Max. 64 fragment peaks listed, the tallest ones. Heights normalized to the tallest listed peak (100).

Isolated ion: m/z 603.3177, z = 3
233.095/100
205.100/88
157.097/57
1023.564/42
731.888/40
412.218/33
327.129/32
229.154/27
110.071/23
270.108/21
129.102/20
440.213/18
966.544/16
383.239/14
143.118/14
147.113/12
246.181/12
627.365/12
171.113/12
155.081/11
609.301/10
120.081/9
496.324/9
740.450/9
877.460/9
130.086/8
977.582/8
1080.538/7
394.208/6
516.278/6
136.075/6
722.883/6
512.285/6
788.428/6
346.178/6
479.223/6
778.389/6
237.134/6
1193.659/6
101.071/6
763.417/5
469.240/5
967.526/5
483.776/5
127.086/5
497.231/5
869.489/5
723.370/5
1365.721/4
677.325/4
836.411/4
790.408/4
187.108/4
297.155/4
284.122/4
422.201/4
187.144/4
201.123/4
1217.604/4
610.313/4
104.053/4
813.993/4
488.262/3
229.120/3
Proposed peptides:
- TMIPGDGIGPELMLHVK (prob. 99%)
Modifications: none
Chemical formula: C80H134N20O23S2
Monoisotopic mass: 1806.9372 Da
Error: -3.3 ppm
Matched intensity: 73%
From protein: Isocitrate dehydrogenase [NAD] subunit gamma, mitochondrial (IDH3G, P51553)
Protein positions: 58-74
Measured neutral mass: 1806.931 Da
Peptide ends: one end was not made by the enzyme
Residues whose order the peaks leave open: T1-M2, G5-D6, G7-I8
Ion assignments: imm M = 104.053, imm H = 110.071, internal PG-CO = 127.086, y(1)-H2O = 129.102, y(1)-NH3 = 130.086, internal GI-CO = 143.118, y(1) = 147.113, internal PG = 155.081, internal GI = 171.113, a(2) = 205.100, y(2)-NH3 = 229.154, b(2) = 233.095, internal HV = 237.134, y(2) = 246.181, internal PGD = 270.108, internal GPE = 284.122, internal PGDG = 327.129, b(3) = 346.178, y(3) = 383.239, internal PGDGI = 440.213, y(8)++ = 483.776, y(14)+++ = 488.262, y(4) = 496.324, internal PGDGIG = 497.231, y(9)++ = 512.285, y(5) = 627.365, y(14)-H2O++ = 722.883, y(14)-NH3++ = 723.370, y(14)++ = 731.888, y(6) = 740.450, y(15)++ = 788.428, y(7) = 869.489, y(8) = 966.544, y(9) = 1023.564, y(11) = 1193.659, y(13) = 1365.721

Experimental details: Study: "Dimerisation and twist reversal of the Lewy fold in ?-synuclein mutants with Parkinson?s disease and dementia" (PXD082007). The analysed material came from Homo sapiens. Sample conditions: material: brain; extract: sarkosyl-insoluble fraction; method: label-free LC-MS/MS, Q Exactive Plus. Digestion of the proteins employed trypsin. Fragmentation type: HCD.